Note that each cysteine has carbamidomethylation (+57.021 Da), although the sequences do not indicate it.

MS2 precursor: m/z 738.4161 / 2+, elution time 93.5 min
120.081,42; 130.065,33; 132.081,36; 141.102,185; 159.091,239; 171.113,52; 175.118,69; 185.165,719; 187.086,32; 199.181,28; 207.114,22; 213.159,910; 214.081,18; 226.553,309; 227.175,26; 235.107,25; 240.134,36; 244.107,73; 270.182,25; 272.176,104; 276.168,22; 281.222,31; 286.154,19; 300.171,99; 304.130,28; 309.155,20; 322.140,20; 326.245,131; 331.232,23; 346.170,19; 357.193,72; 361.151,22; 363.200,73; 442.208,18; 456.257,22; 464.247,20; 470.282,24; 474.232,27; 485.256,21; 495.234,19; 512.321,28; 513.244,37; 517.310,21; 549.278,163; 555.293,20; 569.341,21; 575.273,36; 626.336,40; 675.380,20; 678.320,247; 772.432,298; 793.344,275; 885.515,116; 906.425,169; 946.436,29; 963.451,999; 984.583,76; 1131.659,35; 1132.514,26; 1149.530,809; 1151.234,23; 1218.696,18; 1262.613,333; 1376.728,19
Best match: LGSSFVLPGTWALK (confidence 90%)
Mods: none
Elemental formula: C71H110N16O18
Monoisotopic mass: 1474.8184 Da
Explained intensity: 13%
Bond coverage: 8 of 13
Protein match: Orotidine 5'-phosphate decarboxylase (pyrF, A0ABX5QQ86)
Order not shown by the fragments: L1-G2, G9-T10, A12-K14
Peak identities:
120.081,42 Imm-F; 130.065,33 ?; 132.081,36 ?; 141.102,185 ?; 159.091,239 Imm-W; 171.113,52 b2; 175.118,69 ?; 185.165,719 ?; 187.086,32 ?; 199.181,28 ?; 207.114,22 ?; 213.159,910 ?; 214.081,18 ?; 226.553,309 ?; 227.175,26 ?; 235.107,25 ?; 240.134,36 b3-H2O; 244.107,73 ?; 270.182,25 ?; 272.176,104 ?; 276.168,22 ?; 281.222,31 ?; 286.154,19 ?; 300.171,99 ?; 304.130,28 ?; 309.155,20 ?; 322.140,20 ?; 326.245,131 ?; 331.232,23 y3; 346.170,19 ?; 357.193,72 ?; 361.151,22 ?; 363.200,73 ?; 442.208,18 ?; 456.257,22 ?; 464.247,20 ?; 470.282,24 ?; 474.232,27 b5-H2O; 485.256,21 ?; 495.234,19 ?; 512.321,28 ?; 513.244,37 ?; 517.310,21 y4; 549.278,163 ?; 555.293,20 ?; 569.341,21 ?; 575.273,36 ?; 626.336,40 ?; 675.380,20 y6; 678.320,247 ?; 772.432,298 y7; 793.344,275 ?; 885.515,116 y8; 906.425,169 ?; 946.436,29 ?; 963.451,999 ?; 984.583,76 y9; 1131.659,35 y10; 1132.514,26 ?; 1149.530,809 ?; 1151.234,23 ?; 1218.696,18 ?; 1262.613,333 ?; 1376.728,19 ?
Likely co-fragmented peptide: VIIWGIDEWSTR (2+), giving y1 175.118, b2 213.159, y2 276.168, b3 326.245, y3 363.200, b4 512.321, y4 549.278, b5 569.341, y5 678.320, y6 793.344, y7 906.425, y8 963.451, y9 1149.530, y10 1262.613

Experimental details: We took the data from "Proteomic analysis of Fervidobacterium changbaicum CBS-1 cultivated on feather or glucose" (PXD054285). Organism(s): Fervidobacterium changbaicum. Recorded for this sample: strain: CBS-1; genome: CP026721. Digestion protease: trypsin. MS used: Orbitrap Exploris 480.